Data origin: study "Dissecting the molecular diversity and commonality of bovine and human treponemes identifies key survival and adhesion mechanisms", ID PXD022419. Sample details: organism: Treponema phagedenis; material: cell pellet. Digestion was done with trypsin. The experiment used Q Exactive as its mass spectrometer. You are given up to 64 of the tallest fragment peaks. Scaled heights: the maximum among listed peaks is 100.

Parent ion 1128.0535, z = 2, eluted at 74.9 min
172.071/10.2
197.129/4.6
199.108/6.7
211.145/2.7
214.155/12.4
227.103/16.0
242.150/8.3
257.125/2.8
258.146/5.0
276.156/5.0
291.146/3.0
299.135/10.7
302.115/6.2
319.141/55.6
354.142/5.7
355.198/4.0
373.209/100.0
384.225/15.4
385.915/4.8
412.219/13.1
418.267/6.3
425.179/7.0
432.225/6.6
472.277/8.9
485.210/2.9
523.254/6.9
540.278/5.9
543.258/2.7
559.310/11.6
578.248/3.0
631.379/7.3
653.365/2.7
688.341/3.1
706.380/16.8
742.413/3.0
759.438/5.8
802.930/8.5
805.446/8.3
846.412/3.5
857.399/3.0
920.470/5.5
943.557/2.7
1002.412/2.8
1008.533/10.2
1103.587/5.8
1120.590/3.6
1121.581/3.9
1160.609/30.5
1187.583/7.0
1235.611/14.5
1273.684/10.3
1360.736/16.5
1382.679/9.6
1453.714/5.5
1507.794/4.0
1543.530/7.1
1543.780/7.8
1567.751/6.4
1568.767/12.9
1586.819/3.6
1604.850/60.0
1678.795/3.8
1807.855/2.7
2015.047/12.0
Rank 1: NGFLQQNAFDSIDVFSVPEK [almost certain]
Molecular formula: C102H151N25O33 | Precursor error: +0.8 ppm | Matched intensity: 52% | Backbone bonds with an ion: 15 of 19 | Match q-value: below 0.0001 | Protein match: V-type ATP synthase alpha chain (atpA, A0A0B7GUZ0) | Protein positions: 503-522 | Order taken from the database: N1-G2, S11-I12, E19-K20
Interpreted peaks:
172.071 → b2
197.129 → int(VP)
199.108 → int(PE-CO)
214.155 → int(LQ-CO)
227.103 → int(PE)
242.150 → int(LQ)
257.125 → int(QQ)
258.146 → y2-H2O
276.156 → y2
291.146 → a3
302.115 → b3-NH3
319.141 → b3
355.198 → y3-H2O
373.209 → y3
432.225 → b4
472.277 → y4
543.258 → b5-NH3
559.310 → y5
688.341 → b6
706.380 → y6
805.446 → y7
920.470 → y8
1120.590 → y10
1235.611 → y11
1382.679 → y12
1453.714 → y13
1567.751 → y14
1678.795 → b15-H2O